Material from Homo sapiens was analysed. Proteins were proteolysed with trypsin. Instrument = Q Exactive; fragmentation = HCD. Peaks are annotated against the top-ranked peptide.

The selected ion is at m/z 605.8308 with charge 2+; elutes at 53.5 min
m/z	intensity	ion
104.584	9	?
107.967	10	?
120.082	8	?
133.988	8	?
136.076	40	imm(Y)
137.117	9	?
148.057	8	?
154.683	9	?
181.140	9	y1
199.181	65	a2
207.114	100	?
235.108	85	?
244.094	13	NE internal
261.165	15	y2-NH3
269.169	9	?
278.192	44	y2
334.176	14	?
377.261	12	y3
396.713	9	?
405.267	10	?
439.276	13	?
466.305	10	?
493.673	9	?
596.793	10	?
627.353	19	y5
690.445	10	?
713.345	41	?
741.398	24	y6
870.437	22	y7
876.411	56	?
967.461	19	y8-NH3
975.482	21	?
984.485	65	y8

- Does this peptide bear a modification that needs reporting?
  Yes, it carries a heavy SILAC label on R10.

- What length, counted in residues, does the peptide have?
  The peptide is 10 residues long.

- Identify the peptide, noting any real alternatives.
  * LLNENSYVPR[Label:13C(6)] - 0.99